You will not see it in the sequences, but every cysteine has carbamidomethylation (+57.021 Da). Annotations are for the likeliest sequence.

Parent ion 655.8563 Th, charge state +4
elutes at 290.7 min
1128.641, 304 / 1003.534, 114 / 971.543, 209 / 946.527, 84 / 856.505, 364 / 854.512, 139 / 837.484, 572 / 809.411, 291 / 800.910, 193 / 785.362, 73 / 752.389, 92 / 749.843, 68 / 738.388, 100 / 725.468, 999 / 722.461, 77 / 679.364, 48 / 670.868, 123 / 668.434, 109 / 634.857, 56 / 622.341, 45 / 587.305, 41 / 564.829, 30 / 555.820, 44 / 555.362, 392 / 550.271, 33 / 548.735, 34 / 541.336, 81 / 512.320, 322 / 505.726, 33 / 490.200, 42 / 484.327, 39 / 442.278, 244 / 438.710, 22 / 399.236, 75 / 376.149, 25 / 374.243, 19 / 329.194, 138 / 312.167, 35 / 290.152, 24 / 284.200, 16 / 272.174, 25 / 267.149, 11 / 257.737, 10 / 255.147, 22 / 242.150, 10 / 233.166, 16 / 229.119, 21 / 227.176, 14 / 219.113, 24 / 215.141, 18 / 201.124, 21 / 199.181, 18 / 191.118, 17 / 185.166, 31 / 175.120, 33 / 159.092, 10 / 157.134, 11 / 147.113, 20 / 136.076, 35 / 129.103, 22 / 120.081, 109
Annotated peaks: imm(F) = 120.081, imm(Y) = 136.076, y1 = 175.120, b3-H2O(2+) = 191.118, int. II-CO = 199.181, int. LD-CO = 201.124, int. II = 227.176, int. LD = 229.119, y2-NH3 = 255.147, y2 = 272.174, y3-NH3 = 312.167, y3 = 329.194, int. YPD = 376.149, b3 = 399.236, y4 = 442.278, a4 = 484.327, b4 = 512.320, y5 = 555.362, b9-H2O(2+) = 555.820, b9(2+) = 564.829, b11(2+) = 670.868, b6 = 722.461, y7 = 725.468, b12(2+) = 752.389, b13-NH3(2+) = 800.910, b13(2+) = 809.411, b7 = 837.484, y8 = 856.505, b9 = 1128.641
Putative IDs:
  RIEIPLDKYPDYNFMGIIIGPR 99%
Elemental formula: C122H190N30O32S
Calculated mass: 2619.3883 Da
Backbone bonds with an ion: 15 of 21
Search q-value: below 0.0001

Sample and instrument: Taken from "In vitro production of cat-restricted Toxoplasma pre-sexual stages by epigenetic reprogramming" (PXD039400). Species listed for the study: Homo sapiens and Toxoplasma gondii RH. Recorded for this sample: strain: RH AP2XII-1 mAID / AP2XI-2 mAID; material: infected human foreskin fibroblast cells; genotype: AP2XII-1 and AP2XI-2 conditional double knockdown (auxin-inducible degron); treatment: indole-3-acetic acid (AP2 depletion); time: 48 h; medium: DMEM with 10% fetal bovine serum. The proteins underwent trypsin digestion. The mass spectrometer was Q Exactive HF.